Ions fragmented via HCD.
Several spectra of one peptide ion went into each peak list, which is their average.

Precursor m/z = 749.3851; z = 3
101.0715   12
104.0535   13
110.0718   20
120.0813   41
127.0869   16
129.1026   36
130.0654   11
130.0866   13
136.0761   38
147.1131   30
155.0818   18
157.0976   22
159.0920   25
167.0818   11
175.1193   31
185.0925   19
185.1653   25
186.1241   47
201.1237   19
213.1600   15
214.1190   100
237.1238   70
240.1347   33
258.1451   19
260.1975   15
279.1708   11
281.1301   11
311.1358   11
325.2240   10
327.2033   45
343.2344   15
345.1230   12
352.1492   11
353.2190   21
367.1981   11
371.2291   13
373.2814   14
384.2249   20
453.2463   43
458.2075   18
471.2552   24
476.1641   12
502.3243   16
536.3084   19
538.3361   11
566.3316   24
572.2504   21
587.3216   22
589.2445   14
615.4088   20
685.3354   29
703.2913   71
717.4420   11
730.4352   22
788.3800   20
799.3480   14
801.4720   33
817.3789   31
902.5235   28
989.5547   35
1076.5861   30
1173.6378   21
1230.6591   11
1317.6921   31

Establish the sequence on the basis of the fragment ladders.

A neutral mass of 2245.133 Da follows from the precursor at m/z 749.3851 with charge 3+.

The y series goes from the C-terminus, and its starting value is water plus a proton (19.018):
y1 147.1131: +128.0953 = K
y2 260.1975: +113.0844 = L/I
y3 373.2814: +113.0839 = L/I
y4 502.3243: +129.0429 = E
y5 615.4088: +113.0845 = L/I
y6 730.4352: +115.0264 = D
y7 801.4720: +71.0368 = A
y8 902.5235: +101.0515 = T
y9 989.5547: +87.0312 = S
y10 1076.5861: +87.0314 = S
y11 1173.6378: +97.0517 = P
y12 1230.6591: +57.0213 = G
y13 1317.6921: +87.0330 = S
MH+ minus the last y ion: 928.45 = residues not identified by this step

Reading the b ions from the N-terminus, with a proton (1.007) as the start:
b? 476.1641: +475.1568 = residues not identified by this step
b? 589.2445: +113.0804 = L/I
b? 703.2913: +114.0468 = N

From b 703.2913, y 1317.6921 and the neutral mass: 226.16 = possibly L/I + L/I

Reading, N- to C-terminus: {475.1568}LN{226.16}SGPSSTADLELLK (unresolved stretches are given as masses). Read L as L or I.

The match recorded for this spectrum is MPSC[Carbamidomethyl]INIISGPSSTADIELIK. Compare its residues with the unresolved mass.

475.1568: MPSC[Carbamidomethyl], 475.156 by calculation
226.16: II, 226.168 by calculation
Its calculated mass is 2245.133 Da, and the precursor gives 2245.133.

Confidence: 0.99
Explained peaks: 703.2913 -> b6, 129.1026 -> y1-H2O, 989.5547 -> y9, 240.1347 -> internal-ISG-H2O, 801.4720 -> y7, 1317.6921 -> y13, 1076.5861 -> y10, 147.1131 -> y1, 685.3354 -> internal-PSC[Carbamidomethyl]INI, 902.5235 -> y8, 730.4352 -> y6, 587.3216 -> y11++, 572.2504 -> internal-PSC[Carbamidomethyl]IN, 1173.6378 -> y11, 615.4088 -> y5, 258.1451 -> internal-ISG, 458.2075 -> internal-PSC[Carbamidomethyl]I, 502.3243 -> y4, 260.1975 -> y2, 373.2814 -> y3, 799.3480 -> b7-NH3, 589.2445 -> b5, 371.2291 -> internal-IISG, 130.0866 -> y1-NH3, 104.0535 -> Imm-M, 345.1230 -> internal-PSC[Carbamidomethyl], 476.1641 -> b4, 1230.6591 -> y12